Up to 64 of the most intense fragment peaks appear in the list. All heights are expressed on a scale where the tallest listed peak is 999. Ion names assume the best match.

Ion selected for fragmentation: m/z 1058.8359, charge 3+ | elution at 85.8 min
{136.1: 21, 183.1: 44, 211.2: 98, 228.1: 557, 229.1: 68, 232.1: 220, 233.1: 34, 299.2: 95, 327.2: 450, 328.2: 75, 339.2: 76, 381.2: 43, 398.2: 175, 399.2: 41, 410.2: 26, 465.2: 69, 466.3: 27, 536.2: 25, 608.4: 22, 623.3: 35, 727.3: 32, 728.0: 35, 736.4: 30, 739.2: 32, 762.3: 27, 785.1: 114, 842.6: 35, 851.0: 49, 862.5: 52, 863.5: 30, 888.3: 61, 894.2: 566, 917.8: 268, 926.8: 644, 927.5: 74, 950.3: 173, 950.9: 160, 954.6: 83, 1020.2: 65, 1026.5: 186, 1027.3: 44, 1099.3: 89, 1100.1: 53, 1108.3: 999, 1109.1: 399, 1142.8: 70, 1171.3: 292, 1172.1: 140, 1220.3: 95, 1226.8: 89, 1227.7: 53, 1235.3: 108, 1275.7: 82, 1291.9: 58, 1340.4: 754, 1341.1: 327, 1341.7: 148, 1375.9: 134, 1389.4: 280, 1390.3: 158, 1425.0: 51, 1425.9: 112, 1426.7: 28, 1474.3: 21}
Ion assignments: {"b2-NH3": 211.2, "b2": 228.1, "y2": 232.1, "a3": 299.2, "b3": 327.2, "b4-NH3": 381.2, "b4": 398.2, "b4 13C": 399.2, "b6": 608.4, "y5": 623.3, "y12²⁺": 727.3, "b7": 736.4, "y19³⁺": 739.2, "y13²⁺": 785.1, "y14²⁺": 842.6, "b9-H3PO4": 862.5, "b9-H3PO4 13C": 863.5, "y23³⁺": 894.2, "y24³⁺": 926.8, "y25³⁺": 950.3, "y16²⁺": 954.6, "precursor-H3PO4³⁺": 1026.5, "y19-H2O²⁺": 1099.3, "y19²⁺": 1108.3, "y20-H3PO4²⁺": 1142.8, "y21-H3PO4²⁺": 1171.3, "y21²⁺": 1220.3, "y22-H3PO4²⁺": 1235.3, "y23²⁺ or y24-H3PO4²⁺": 1340.4, "y25-H3PO4²⁺": 1375.9, "y24²⁺": 1389.4, "y26²⁺": 1474.3}
What it could be: {"VQVAPLQGS[Phospho]PPLSHDDRGFEVIEEFDGR": "75%", "VQVAPLQGSPPLS[Phospho]HDDRGFEVIEEFDGR": "5%"}
Neutral mass: 3173.486 Da

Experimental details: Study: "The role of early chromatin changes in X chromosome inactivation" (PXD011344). Species sampled: Mus musculus. Proteins were proteolysed with trypsin. Acquired on Orbitrap Fusion with HCD. Fragments were measured at unit resolution, so match them within 0.5 m/z.